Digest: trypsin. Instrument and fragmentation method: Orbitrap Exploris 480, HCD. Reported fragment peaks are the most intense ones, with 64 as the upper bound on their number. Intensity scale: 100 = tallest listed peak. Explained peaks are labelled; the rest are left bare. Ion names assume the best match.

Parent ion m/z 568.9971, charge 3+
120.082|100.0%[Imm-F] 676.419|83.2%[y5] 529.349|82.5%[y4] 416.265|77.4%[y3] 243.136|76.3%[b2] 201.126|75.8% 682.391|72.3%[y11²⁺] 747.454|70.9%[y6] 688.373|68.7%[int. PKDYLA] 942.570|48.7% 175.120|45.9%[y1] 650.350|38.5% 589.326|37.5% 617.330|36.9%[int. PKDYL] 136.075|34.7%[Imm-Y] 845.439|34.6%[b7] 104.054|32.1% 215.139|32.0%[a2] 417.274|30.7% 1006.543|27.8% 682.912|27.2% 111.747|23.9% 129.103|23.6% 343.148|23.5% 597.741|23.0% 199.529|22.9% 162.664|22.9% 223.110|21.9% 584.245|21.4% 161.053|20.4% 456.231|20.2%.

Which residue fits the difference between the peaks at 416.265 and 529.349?
For a gap of 113.084, the match is leucine or isoleucine (L/I), with residue mass 113.084.

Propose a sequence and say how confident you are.
IEVPKDYLAFIIQR (prob. 0.99)

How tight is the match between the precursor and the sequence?
Theory gives m/z 568.9943; the error is then +4.9 ppm.

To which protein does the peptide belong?
NAD/GMP synthase domain-containing protein (SAMN02745219_01425, A0A1M6FAM8, Desulfofundulus thermosubterraneus), residues 221 to 234.